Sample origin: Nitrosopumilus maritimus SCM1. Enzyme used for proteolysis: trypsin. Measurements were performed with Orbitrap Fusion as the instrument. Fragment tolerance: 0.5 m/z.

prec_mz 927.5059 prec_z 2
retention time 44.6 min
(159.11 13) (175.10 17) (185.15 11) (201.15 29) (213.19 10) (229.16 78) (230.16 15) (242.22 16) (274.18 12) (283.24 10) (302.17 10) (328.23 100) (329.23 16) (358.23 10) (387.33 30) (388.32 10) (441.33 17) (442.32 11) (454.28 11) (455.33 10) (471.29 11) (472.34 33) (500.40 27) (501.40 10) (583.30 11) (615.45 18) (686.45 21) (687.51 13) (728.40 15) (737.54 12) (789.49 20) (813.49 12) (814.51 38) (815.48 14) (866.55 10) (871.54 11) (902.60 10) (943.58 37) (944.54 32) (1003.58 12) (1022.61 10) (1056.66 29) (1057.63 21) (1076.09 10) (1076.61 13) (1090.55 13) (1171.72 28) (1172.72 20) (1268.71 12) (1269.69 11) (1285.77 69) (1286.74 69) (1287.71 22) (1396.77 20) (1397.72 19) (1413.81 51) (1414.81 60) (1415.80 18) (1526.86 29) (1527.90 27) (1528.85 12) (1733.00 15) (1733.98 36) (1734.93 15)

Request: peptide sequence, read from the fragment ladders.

For precursor m/z 927.5059 and charge 2+: neutral mass 1852.997 Da.

y series read C-terminus first; origin at water plus a proton (19.018):
y1 175.10: +156.08 = R
y2 274.18: +99.08 = V
y3 387.33: +113.15 = L/I
y4 500.40: +113.07 = L/I
y5 615.45: +115.05 = D
y6 686.45: +71.00 = A
y7 814.51: +128.06 = K/Q
y8 943.58: +129.07 = E
y9 1056.66: +113.08 = L/I
y10 1171.72: +115.06 = D
y11 1285.77: +114.05 = N
y12 1413.81: +128.04 = K/Q
y13 1526.86: +113.05 = L/I
What remains between the final y ion and the whole peptide (MH+)? 327.14 = an unassigned stretch

With a proton (1.007) as the starting point, the b ladder from the N-terminus reads:
b2 229.16: +228.15 = tentatively D + L/I, or E + V, or M + P, or N + N, order unknown
b3 328.23: +99.07 = V
b4 441.33: +113.10 = L/I

Partial sequence: (228.15 Da)VL(K/Q)NDLE(K/Q)ADLLVR. L = Leu or Ile.

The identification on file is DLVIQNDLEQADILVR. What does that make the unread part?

228.15 = DL (calculated 228.111)
Whole peptide: calculated 1852.989 Da, measured 1852.997.

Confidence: 99%
Peak labels:
175.10	y1
201.15	a2
229.16	b2
274.18	y2
328.23	b3
387.33	y3
388.32	y3 iso1
441.33	b4
472.34	y8^2+
500.40	y4
501.40	y4 iso1
615.45	y5
686.45	y6
813.49	y14^2+
814.51	y7
815.48	y7 iso1
943.58	y8
1022.61	b9-H2O
1056.66	y9
1057.63	y9 iso1
1171.72	y10
1172.72	y10 iso1
1268.71	y11-NH3
1269.69	y11-NH3 iso1
1285.77	y11
1286.74	y11 iso1
1396.77	y12-NH3
1397.72	y12-NH3 iso1
1413.81	y12
1526.86	y13
1527.90	y13 iso1